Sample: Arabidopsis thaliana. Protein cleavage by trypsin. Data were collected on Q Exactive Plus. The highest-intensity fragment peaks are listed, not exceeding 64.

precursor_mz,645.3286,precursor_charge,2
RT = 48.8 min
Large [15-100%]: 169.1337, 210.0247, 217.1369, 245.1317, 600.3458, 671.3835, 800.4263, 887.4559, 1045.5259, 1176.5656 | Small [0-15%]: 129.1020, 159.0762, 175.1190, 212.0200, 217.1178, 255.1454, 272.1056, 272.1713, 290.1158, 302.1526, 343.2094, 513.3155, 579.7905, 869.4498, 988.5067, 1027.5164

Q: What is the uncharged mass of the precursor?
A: (m/z − 1.00728) × 2 = 1288.643 Da.

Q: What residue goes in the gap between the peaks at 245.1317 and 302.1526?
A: The match is glycine (G): gap 57.0209, residue mass 57.0215.

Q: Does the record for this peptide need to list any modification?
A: The answer is no.

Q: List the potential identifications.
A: {"IMGTSEASGLAPR": "99%"}

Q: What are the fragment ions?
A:
159.0762: int. GT
175.1190: y1
217.1369: a2
245.1317: b2
255.1454: y2-NH3
272.1056: int. MGT-H2O
272.1713: y2
290.1158: int. MGT
302.1526: b3
343.2094: y3
513.3155: y5
600.3458: y6
671.3835: y7
800.4263: y8
869.4498: y9-H2O
887.4559: y9
988.5067: y10
1027.5164: y11-H2O
1045.5259: y11
1176.5656: y12

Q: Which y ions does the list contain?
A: y1, y2, y3, y5, y6, y7, y8, y9, y10, y11 and y12.

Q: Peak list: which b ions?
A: b2 and b3.

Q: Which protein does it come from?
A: Auxin-responsive protein IAA12 (IAA12, Q38830), residues 214 to 226 (not unique: other genes encoding it, 3).